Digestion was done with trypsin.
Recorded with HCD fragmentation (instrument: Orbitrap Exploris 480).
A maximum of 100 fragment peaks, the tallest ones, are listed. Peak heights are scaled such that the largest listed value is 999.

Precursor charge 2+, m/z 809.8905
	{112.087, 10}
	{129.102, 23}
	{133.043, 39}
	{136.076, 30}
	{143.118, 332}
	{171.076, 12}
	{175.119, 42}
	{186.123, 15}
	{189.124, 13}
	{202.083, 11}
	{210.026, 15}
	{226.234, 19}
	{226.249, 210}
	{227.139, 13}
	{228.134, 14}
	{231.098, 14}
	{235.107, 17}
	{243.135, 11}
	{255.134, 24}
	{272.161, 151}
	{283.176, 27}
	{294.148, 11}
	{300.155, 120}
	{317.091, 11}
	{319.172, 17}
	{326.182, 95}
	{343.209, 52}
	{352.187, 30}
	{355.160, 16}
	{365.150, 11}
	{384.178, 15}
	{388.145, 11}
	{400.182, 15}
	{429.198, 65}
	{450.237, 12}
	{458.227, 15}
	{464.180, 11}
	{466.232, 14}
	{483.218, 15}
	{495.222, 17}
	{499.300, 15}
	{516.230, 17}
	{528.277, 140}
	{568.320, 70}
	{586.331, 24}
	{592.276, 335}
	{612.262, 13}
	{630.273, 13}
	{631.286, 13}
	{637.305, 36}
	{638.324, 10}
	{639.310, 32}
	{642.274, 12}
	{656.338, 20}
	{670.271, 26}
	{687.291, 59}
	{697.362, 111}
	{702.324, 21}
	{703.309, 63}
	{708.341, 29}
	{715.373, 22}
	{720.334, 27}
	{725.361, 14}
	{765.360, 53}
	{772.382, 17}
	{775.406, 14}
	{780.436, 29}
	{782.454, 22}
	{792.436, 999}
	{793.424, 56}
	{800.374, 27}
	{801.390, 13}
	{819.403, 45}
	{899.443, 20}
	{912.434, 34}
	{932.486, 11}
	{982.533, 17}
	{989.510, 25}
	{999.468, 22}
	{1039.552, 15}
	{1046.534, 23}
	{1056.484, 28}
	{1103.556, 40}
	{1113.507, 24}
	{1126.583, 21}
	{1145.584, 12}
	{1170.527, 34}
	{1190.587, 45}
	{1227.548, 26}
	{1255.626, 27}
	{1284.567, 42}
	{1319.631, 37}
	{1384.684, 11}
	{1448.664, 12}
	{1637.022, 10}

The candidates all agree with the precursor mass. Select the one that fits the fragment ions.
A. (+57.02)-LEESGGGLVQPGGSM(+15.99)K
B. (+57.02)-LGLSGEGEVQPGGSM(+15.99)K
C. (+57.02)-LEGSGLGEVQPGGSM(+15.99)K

A

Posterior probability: 85%
Assigned peaks:
129.102: y1-18
143.118: a1
202.083: internal SGG
228.134: internal GGL
272.161: a2
294.148: y2
300.155: b2
429.198: b3
458.227: y9-17(2+)
495.222: y5
516.230: b4
528.277: y6-64
592.276: y6
612.262: b6-18
630.273: b6
656.338: y7-64
687.291: b7
702.324: y7-18
703.309: y7-17
720.334: y7
772.382: a8
800.374: b8
819.403: y8
899.443: b9
932.486: y9
982.533: y11-64
989.510: y10
1039.552: y12-64
1046.534: y11
1103.556: y12
1126.583: y13-64
1190.587: y13
1255.626: y14-64
1319.631: y14
1448.664: y15